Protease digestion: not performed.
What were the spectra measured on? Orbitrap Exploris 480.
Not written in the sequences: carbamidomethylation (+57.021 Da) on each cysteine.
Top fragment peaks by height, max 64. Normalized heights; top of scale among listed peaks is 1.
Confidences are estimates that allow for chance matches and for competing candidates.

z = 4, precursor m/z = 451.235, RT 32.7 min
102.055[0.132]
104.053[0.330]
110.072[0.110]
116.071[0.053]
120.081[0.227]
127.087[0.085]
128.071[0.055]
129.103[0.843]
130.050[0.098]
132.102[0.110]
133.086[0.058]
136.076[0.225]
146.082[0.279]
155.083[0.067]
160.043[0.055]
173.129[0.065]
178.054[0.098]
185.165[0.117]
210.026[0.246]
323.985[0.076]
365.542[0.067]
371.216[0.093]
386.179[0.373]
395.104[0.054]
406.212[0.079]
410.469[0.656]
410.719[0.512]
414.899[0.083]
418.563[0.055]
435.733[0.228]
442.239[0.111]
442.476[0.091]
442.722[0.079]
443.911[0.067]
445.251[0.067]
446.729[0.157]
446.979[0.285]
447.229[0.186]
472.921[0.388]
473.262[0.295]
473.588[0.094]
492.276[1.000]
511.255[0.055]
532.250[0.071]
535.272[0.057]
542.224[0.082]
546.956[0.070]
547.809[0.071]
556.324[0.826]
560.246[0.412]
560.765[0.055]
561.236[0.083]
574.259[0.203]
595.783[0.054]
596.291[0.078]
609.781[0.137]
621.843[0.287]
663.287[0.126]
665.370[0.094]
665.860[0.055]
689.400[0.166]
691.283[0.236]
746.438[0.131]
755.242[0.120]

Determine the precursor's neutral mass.
1800.911 Da. Working: subtract the proton mass 1.00728 from the m/z, then multiply by 4.

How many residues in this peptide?
Residue count: 15.

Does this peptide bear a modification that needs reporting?
No, there is none to report.

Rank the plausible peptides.
NRDSSMKLSFRARAY (confidence 0.99)

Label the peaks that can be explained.
104.053 (Imm-M), 120.081 (Imm-F), 136.076 (Imm-Y), 371.216 (y9+++), 386.179 (b3), 414.899 (y10+++), 435.733 (y7++), 443.911 (y11+++), 446.729 (precursor-H2O++++), 446.979 (precursor-NH3++++), 447.229 (precursor-NH3++++ isotope), 472.921 (y12+++), 492.276 (y8++), 532.250 (a5), 547.809 (y9-NH3++), 556.324 (y9++), 560.246 (b5), 621.843 (y10++), 663.287 (a6), 691.283 (b6)

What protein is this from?
Chromogranin-A (CHGA, P10645), residues 367 to 381.

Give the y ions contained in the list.
y7, y8, y9, y10, y11 and y12.